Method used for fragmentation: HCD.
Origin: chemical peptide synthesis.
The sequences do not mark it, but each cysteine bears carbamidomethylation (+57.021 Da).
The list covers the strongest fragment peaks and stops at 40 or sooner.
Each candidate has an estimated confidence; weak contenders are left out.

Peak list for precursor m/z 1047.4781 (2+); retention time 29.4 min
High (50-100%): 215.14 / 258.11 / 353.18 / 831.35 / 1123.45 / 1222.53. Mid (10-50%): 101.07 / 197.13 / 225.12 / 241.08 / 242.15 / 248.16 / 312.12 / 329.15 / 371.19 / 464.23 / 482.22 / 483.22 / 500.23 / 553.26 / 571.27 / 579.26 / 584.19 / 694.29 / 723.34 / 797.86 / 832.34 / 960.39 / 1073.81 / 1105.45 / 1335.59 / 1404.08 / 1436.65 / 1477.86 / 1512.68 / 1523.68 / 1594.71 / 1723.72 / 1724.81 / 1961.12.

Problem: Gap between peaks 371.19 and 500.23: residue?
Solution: A gap of 129.04 fits glutamate (E), residue mass 129.04.

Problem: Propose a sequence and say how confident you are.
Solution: EIQEASTIVYEHDDSETK
Match probability: 0.99

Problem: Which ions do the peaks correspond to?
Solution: 101.07 [imm(Q)], 215.14 [a2], 225.12 [b2-H2O], 242.15 [IQ internal], 248.16 [y2], 258.11 [QE internal], 329.15 [QEA internal], 353.18 [b3-H2O], 371.19 [b3], 464.23 [y4], 482.22 [b4-H2O], 500.23 [b4], 553.26 [b5-H2O], 571.27 [b5], 579.26 [y5], 694.29 [y6], 797.86 [y14++], 831.35 [y7], 960.39 [y8], 1105.45 [y9-H2O], 1123.45 [y9], 1222.53 [y10], 1335.59 [y11], 1436.65 [y12], 1523.68 [y13], 1594.71 [y14]

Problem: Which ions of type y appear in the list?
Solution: y2, y4, y5, y6, y7, y8, y9, y10, y11, y12, y13 and y14.

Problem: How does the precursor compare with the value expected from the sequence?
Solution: Theoretical m/z 1047.4791; mass error -1.0 ppm.

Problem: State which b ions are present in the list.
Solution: b3, b4 and b5.

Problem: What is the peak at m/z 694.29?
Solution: At m/z 694.29 the ion is y6, which denotes the last 6 residues (DDSETK), charge 1+.